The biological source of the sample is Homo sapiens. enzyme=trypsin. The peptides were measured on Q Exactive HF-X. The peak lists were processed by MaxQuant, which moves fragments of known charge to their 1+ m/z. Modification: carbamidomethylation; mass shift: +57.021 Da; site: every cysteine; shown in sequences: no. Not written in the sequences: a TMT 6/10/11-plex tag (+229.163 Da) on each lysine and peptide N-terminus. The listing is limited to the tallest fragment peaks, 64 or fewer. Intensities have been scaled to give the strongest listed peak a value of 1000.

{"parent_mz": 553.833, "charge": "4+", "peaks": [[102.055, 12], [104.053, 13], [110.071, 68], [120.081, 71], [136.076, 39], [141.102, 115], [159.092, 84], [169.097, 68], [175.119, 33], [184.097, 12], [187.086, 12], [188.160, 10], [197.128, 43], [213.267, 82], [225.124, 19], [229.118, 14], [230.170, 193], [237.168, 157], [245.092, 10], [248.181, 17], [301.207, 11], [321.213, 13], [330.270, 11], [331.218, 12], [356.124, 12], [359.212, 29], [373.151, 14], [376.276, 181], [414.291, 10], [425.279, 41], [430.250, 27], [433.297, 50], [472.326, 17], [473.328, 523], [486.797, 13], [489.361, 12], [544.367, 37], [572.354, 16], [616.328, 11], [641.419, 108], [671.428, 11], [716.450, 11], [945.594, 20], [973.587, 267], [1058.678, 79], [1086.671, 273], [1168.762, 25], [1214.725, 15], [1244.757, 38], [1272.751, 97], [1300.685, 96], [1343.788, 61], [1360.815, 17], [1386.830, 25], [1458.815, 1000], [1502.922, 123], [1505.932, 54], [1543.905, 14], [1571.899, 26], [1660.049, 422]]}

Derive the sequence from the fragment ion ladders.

The neutral mass calculated from the precursor m/z 553.833 and charge 4+ is 2211.303 Da.

From the C-terminus, the y series, with water plus one proton (19.018) as its origin:
y1 376.276: +357.258 = K(+229.16)
y2 473.328: +97.052 = P
y3 544.367: +71.039 = A
y4 641.419: +97.052 = P
Last y -> MH+ (whole peptide): 1570.89 = residues not identified by this step

b series from the N-terminal end, starting value H+ (1.007):
b1 359.212: +358.205 = E with the terminal +229.16
b2 430.250: +71.038 = A
b3 616.328: +186.078 = W
b4 973.587: +357.259 = K(+229.16)
b5 1086.671: +113.084 = L/I
b6 1272.751: +186.080 = W
b7 1343.788: +71.037 = A
b8 1458.815: +115.027 = D
b9 1571.899: +113.084 = L/I

Matched peptide: EAWKIWADIPAPK. Calculated mass: 2211.302 Da. These steps cannot tell L from I.

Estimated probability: 99%
Explained peaks:
1458.815	b8
473.328	y2
1086.671	b5
973.587	b4
230.170	cleaved tag
376.276	y1
237.168	y2²⁺
141.102	PA-CO internal
641.419	y4
1272.751	b6
159.092	imm W
1058.678	a5
169.097	PA internal
1343.788	b7
1244.757	a6
544.367	y3
359.212	b1
430.250	b2
1571.899	b9
945.594	a4
1543.905	a9
373.151	WAD internal
229.118	DI internal
321.213	y4²⁺
102.055	imm E
331.218	a1
616.328	b3